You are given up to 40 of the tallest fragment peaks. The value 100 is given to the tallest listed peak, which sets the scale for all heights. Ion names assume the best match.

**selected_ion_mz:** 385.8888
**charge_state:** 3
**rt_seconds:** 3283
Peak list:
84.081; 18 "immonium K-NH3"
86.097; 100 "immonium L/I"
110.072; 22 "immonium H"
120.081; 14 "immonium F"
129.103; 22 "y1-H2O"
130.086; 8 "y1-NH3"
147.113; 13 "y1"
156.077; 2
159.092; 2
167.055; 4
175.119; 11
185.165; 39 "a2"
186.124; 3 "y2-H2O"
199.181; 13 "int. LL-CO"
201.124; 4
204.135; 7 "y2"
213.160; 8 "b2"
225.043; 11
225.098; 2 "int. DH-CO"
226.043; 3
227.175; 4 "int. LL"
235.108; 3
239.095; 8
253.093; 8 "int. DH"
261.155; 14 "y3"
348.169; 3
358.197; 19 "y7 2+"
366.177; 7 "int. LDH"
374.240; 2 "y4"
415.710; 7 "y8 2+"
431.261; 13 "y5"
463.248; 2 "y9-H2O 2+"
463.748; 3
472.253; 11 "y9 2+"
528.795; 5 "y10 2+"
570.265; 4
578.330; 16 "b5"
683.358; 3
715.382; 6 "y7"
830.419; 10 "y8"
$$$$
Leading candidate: VLLDHFGIGGK - very high
Modified residues: none | Molecular formula: C54H86N14O14 | Calculated monoisotopic mass: 1154.6448 Da | Bonds covered: 10 of 10 | Protein: Ribosomal RNA small subunit methyltransferase I (rsmI, Q1D6H8) | Taxon: Myxococcus xanthus | Measured neutral mass: 1154.645 Da | Residues the ladder does not order: none

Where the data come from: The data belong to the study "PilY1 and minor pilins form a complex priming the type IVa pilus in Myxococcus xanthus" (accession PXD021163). The origin of the sample is Myxococcus xanthus DK 1622. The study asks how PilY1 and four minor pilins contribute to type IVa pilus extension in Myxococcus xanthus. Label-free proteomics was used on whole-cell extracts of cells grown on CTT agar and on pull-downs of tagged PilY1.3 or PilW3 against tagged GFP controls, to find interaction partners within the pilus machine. Sample details: strain: DK1622 derivative. Proteolysis: trypsin. Analysis was carried out on Q Exactive.